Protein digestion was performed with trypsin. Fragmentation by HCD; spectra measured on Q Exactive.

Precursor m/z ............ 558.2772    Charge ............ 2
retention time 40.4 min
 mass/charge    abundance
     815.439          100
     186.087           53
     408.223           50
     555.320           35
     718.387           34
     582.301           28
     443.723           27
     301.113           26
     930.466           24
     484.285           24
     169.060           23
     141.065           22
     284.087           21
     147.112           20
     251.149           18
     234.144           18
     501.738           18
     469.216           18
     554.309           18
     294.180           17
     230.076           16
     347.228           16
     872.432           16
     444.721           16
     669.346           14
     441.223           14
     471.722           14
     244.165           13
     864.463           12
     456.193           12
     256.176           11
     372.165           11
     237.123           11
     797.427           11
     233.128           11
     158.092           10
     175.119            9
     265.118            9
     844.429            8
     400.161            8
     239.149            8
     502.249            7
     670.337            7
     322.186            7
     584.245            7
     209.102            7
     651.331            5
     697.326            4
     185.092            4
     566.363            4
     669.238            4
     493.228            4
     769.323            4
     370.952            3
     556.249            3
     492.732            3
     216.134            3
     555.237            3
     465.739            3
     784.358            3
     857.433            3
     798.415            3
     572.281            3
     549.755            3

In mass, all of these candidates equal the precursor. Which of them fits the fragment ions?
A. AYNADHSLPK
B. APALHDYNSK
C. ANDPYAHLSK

C: ANDPYAHLSK. Compare the matched b and y ions: 3 for A, 2 for B and 13 for C.

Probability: 0.99
Peak assignments:
  147.11 y1
  158.09 a2
  169.06 b2-NH3
  186.09 b2
  209.10 int(AH)
  216.13 y2-H2O
  230.08 int(ND)
  234.14 y2
  251.15 int(HL)
  284.09 b3-NH3
  301.11 b3
  322.19 int(AHL)
  347.23 y3
  372.17 int(YAH)
  408.22 y7++
  465.74 y8++
  469.22 int(PYAH)
  484.29 y4
  555.32 y5
  582.30 int(PYAHL)
  718.39 y6
  769.32 b7
  797.43 y7-H2O
  798.42 y7-NH3
  815.44 y7
  930.47 y8